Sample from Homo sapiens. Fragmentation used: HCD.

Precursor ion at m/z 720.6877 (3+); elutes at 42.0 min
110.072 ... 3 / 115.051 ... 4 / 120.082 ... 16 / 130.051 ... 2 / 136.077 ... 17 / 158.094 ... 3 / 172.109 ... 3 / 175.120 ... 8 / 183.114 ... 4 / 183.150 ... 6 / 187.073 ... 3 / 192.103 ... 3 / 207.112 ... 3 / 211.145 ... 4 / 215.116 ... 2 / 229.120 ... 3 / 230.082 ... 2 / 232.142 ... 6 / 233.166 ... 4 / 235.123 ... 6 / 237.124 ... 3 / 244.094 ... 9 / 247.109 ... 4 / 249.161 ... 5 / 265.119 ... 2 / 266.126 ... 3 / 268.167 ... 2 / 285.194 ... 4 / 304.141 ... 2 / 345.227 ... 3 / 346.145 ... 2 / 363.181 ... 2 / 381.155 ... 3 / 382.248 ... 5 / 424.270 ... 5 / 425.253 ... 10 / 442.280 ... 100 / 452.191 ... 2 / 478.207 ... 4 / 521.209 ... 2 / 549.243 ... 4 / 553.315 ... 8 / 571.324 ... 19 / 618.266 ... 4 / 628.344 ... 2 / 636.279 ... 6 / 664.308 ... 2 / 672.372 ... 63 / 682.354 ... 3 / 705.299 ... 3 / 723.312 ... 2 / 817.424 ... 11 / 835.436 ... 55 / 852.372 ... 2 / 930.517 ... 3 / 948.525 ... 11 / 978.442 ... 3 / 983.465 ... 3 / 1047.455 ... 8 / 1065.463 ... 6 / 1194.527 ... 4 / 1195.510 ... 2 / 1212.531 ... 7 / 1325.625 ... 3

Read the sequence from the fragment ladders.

The precursor sits at m/z 720.6877 with charge 3+, so the neutral mass is 2159.041 Da.

The y series goes from the C-terminus, and its starting value is water plus a proton (19.018):
y1 175.120: +156.102 = R
y2 232.142: +57.022 = G
y3 345.227: +113.085 = L/I
y4 442.280: +97.053 = P
y5 571.324: +129.044 = E
y6 672.372: +101.048 = T
y7 835.436: +163.064 = Y
y8 948.525: +113.089 = L/I
Gap from the last y ion to MH+: 1211.52 = a stretch of undetermined residues

b ladder from the N-terminus, baseline proton = 1.007:
b ion 115.051: +114.044 = maybe N, or G + G
b ion 244.094: +129.043 = E
b ion 664.308: +420.214 = a stretch of undetermined residues
b ion 978.442: +314.134 = perhaps Q + W (order unknown)
b ion 1065.463: +87.021 = S
b ion 1212.531: +147.068 = F
b ion 1325.625: +113.094 = L/I

The steps fix <gap 114.044>E<gap 420.214><gap 314.134>SFLYTEPLGR, where a mass stands for residues that they leave open. L is written for L/I.

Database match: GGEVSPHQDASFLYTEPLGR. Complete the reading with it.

GG weighs 114.043, for the gap of 114.044.
VSPH weighs 420.212, for the gap of 420.214.
QDA weighs 314.123, for the gap of 314.134.
Calculated mass 2159.028 Da; observed 2159.041 Da.

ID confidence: near certain, 99%
Assignments:
mz,ion
442.28,y4+
672.37,y6+
835.44,y7+
571.32,y5+
136.08,imm. Y
120.08,imm. F
948.53,y8+
817.42,y7-H2O+
425.25,y4-NH3+
244.09,b3+
175.12,y1+
553.32,y5-H2O+
1047.46,b11-H2O+
1212.53,b12+
232.14,y2+
183.15,internal PL-CO
636.28,internal PHQDAS
235.12,internal PH
1065.46,b11+
424.27,y4-H2O+
247.11,internal YT-H2O
211.15,internal PL
478.21,internal PHQD
115.05,b2+
549.24,internal PHQDA
1194.53,b12-H2O+
381.16,internal HQD
158.09,y1-NH3+
187.07,internal GE
110.07,imm. H
1325.63,b13+
237.12,internal YT-CO
229.12,internal EV
930.52,y8-H2O+
266.13,internal HQ
345.23,y3+
978.44,b10+
452.19,internal HQDA
363.18,internal PHQ
265.12,internal YT
215.12,y2-NH3+
1195.51,b12-NH3+
664.31,b7+
268.17,internal PLG